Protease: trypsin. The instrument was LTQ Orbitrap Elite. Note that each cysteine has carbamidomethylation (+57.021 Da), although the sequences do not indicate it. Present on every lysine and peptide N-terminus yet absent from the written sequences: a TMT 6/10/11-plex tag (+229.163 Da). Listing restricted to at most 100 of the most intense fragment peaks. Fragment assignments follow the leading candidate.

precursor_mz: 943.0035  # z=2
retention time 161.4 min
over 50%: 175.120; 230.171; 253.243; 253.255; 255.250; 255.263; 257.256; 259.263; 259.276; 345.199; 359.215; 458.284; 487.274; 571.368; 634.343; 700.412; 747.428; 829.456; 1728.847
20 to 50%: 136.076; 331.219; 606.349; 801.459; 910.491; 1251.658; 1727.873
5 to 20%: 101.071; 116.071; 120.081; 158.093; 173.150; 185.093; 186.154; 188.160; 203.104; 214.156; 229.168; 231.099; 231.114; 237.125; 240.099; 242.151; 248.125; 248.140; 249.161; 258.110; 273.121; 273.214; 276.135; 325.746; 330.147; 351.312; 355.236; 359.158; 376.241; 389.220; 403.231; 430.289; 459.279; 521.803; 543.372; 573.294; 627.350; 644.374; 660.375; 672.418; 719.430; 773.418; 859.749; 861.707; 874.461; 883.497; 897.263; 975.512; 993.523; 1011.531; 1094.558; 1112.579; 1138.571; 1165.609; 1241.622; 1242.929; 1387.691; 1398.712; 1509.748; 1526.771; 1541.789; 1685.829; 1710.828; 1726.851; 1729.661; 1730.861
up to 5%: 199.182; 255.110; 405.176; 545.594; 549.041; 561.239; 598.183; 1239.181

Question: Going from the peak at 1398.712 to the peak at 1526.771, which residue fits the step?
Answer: Peak-to-peak difference 128.059; matches glutamine (Q), residue mass 128.059.

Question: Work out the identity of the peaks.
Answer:
y1: 175.120
y3: 403.231
y5: 644.374
y6: 773.418
y7: 874.461
y8: 975.512
y9: 1138.571
y10: 1251.658
y11: 1398.712
y12: 1526.771
b1: 359.215
b2: 487.274
b3: 634.343
b4: 747.428
b5: 910.491
b6: 1011.531
b7: 1112.579
b8: 1241.622
y1-NH3: 158.093
y2-NH3: 273.121
y5-NH3: 627.350
y12-NH3: 1509.748
b6-H2O: 993.523
b7-H2O: 1094.558
a1: 331.219
a2: 459.279
a3: 606.349
a4: 719.430
internal-QLL: 355.236
internal-TEQ: 359.158
internal-QFL: 389.220
imm. Q: 101.071
imm. F: 120.081
imm. Y: 136.076
cleaved tag: 230.171

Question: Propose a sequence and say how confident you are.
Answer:
  EQFLYTTEQLLDR (firm, 99%)

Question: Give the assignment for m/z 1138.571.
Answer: The peak at m/z 1138.571 is the ion y9, which here means the last 9 residues (YTTEQLLDR), charge 1+.

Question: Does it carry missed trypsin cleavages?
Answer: None were missed.

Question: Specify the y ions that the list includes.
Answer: y1, y3, y5, y6, y7, y8, y9, y10, y11 and y12.